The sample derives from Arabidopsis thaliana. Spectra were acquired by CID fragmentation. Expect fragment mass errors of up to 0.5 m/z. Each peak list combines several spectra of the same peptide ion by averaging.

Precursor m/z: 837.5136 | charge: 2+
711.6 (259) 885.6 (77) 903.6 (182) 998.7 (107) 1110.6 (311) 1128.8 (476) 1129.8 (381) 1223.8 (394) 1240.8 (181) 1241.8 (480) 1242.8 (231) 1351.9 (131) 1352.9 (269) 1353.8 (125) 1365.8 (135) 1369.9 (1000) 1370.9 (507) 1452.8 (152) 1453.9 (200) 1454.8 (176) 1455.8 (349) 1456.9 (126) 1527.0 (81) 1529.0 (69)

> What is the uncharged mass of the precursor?
Subtract 1.00728 from the m/z and multiply the result by 2: 1673.013 Da.

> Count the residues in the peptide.
It contains 9 residues.

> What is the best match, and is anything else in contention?
(itraq8)-QIFNGVFLK(itraq8)
Reliability: 98%

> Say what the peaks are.
y3 711.6
y7 1128.8
y8 1241.8
b7 1110.6
b8 1223.8
y7 M+1 1129.8
y8 M+1 1242.8

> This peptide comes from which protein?
Large ribosomal subunit protein uL30y (RPL7B, P60040), residues 110 to 118 (other genes whose proteins hold it: 2).

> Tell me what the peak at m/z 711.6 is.
The peak at m/z 711.6 is y3: the last 3 residues (FLK), charge 1+.